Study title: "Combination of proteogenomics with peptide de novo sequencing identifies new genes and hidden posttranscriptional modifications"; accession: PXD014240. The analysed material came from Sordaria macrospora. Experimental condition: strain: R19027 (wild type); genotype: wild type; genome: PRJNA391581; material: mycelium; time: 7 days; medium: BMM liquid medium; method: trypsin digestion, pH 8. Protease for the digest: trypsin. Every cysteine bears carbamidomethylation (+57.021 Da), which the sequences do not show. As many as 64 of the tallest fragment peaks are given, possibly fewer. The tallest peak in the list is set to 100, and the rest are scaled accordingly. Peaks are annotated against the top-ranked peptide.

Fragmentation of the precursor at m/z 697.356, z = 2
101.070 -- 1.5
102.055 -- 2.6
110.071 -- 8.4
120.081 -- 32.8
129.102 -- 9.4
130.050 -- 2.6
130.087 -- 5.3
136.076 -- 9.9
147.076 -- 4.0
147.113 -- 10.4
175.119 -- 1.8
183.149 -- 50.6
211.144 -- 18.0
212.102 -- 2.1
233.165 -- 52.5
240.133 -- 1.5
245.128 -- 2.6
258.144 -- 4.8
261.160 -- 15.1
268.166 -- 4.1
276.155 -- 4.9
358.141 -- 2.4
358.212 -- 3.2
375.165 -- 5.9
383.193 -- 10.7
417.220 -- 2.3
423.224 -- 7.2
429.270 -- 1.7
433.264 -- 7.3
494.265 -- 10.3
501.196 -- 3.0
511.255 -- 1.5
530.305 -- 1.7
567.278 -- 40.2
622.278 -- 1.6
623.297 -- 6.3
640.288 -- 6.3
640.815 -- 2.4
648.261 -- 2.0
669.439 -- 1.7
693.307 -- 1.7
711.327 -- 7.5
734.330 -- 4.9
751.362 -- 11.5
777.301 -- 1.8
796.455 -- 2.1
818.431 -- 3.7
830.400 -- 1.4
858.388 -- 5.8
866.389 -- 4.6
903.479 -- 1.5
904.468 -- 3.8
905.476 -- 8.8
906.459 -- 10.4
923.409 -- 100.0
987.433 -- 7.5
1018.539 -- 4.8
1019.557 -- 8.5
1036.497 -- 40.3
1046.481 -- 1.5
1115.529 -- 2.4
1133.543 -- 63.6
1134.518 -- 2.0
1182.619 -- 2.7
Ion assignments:
  147.113 y1 +K
  276.155 y2 +E
  423.224 y3 +F
  494.265 y4 +A
  623.297 y5 +E
  751.362 y6 +Q
  866.389 y7 +D
  923.409 y8 +G
  1036.497 y9 +L
  1133.543 y10 +P
  567.278 y10²⁺
  640.815 y11²⁺ +F
  261.160 b2 +IF
  358.212 b3 +P
  129.102 y1-H2O
  130.087 y1-NH3
  258.144 y2-H2O
  734.330 y6-NH3
  1115.529 y10-H2O
  233.165 a2
  183.149 int(PL-CO)
  211.144 int(PL)
  245.128 int(FP)
  268.166 int(PLG)
  383.193 int(PLGD)
  511.255 int(PLGDQ)
  101.070 Q immonium
  102.055 E immonium
  120.081 F immonium
Candidate: IFPLGDQEAFEK (99%)
PTMs: none
Formula: C65H96N14O20
Backbone bonds with an ion: 11 of 11
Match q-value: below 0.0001
Source protein: E3 ubiquitin-protein ligase listerin (SMACR_04659, A0A8S8ZRZ2)
Position in protein: 557-568
Taxon: Sordaria macrospora
Observed mass: 1392.697 Da
Residues whose order the peaks leave open: none
Probably co-isolated: NPYLSTWLGNAR/2 at m/z 696.36, with y1 175.119, b2 212.102, b3 375.165, y4 417.220, y5 530.305, y8 904.468